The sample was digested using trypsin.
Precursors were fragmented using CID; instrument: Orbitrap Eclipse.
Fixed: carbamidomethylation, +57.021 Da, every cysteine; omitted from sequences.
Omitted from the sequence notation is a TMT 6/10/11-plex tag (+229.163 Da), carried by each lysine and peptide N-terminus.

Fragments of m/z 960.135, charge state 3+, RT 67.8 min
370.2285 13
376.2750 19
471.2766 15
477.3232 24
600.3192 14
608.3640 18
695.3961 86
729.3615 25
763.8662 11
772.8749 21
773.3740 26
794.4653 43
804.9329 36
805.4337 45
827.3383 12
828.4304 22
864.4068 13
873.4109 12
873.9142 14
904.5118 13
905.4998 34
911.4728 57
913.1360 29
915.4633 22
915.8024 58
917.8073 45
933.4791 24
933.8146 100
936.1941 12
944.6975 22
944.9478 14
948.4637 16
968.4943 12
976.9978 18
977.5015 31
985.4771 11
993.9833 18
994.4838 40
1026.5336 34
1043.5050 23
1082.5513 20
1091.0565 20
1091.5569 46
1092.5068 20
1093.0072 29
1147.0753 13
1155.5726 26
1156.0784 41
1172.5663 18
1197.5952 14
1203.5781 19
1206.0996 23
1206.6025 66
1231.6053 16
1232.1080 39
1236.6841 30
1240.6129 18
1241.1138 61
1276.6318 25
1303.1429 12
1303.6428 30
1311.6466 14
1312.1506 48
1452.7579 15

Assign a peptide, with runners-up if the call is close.
AS(ph)TEEVSQERSENSIQVSMTK, 90% or AST(ph)EEVSQERSENSIQVSMTK, 10%

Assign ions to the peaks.
mz,ion
370.2285,b2-H3PO4
376.2750,y1
471.2766,b3-H3PO4
477.3232,y2
600.3192,b4-H3PO4
608.3640,y3
695.3961,y4
729.3615,b5-H3PO4
772.8749,b12-H3PO4²⁺
773.3740,b12-H3PO4²⁺ M+1
794.4653,y5
804.9329,y12²⁺
805.4337,y12²⁺ M+1
827.3383,b5
828.4304,b6-H3PO4
873.4109,b14-H3PO4²⁺
873.9142,b14-H3PO4²⁺ M+1
904.5118,y6-H2O
905.4998,y6-NH3
915.4633,b7-H3PO4
933.4791,y14²⁺
968.4943,y15-NH3²⁺
976.9978,y15²⁺
977.5015,y15²⁺ M+1
993.9833,b16-H3PO4²⁺
994.4838,b16-H3PO4²⁺ M+1
1026.5336,y16²⁺
1082.5513,y17-NH3²⁺
1091.0565,y17²⁺
1091.5569,y17²⁺ M+1
1092.5068,b17²⁺
1093.0072,b17²⁺ M+1
1155.5726,y18²⁺
1156.0784,y18²⁺ M+1
1172.5663,b9-H3PO4
1197.5952,y19-NH3²⁺
1206.0996,y19²⁺
1236.6841,y9
1240.6129,y20-H3PO4²⁺
1452.7579,y11

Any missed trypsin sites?
1 in total, after R10.

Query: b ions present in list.
b5 and b17.

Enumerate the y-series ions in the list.
y1, y2, y3, y4, y5, y9, y11, y12, y14, y15, y16, y17, y18 and y19.